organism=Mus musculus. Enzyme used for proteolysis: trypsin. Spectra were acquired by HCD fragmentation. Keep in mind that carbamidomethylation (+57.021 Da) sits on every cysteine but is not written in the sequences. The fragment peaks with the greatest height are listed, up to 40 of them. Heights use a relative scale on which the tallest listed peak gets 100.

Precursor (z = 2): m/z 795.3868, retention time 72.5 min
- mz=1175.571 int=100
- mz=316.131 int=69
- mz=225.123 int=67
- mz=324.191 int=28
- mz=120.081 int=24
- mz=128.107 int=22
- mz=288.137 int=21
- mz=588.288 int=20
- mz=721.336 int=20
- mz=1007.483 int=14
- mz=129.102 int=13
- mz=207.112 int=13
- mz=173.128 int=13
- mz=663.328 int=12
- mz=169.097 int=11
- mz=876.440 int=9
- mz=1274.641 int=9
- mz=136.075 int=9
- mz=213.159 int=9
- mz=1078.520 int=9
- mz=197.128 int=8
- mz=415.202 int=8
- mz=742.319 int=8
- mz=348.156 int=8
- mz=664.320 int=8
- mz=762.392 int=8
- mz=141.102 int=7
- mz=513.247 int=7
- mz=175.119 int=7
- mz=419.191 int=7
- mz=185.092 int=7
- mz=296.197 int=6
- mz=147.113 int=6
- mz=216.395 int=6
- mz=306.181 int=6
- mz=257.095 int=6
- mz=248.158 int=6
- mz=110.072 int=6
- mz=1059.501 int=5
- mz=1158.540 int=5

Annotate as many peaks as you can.
| m/z | ion |
|---|---|
| 1175.571 | y11 |
| 316.131 | b2 |
| 128.107 | a1 |
| 288.137 | a2 |
| 588.288 | y11++ |
| 1007.483 | y9 |
| 129.102 | y1-H2O |
| 663.328 | y6 |
| 169.097 | int PA |
| 876.440 | y8 |
| 1274.641 | y12 |
| 1078.520 | y10 |
| 197.128 | int VP |
| 415.202 | b3 |
| 762.392 | y7 |
| 141.102 | int PA-CO |
| 513.247 | int PAMNV |
| 147.113 | y1 |
| 248.158 | y2 |
| 1158.540 | y11-NH3 |

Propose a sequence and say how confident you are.
[Acetyl]-LCVPAMNVNDSVTK, probability 0.85; alternatively something unlisted, probability 0.15

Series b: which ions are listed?
b2 and b3.

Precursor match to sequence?
Theoretical m/z 795.3867; mass error +0.1 ppm.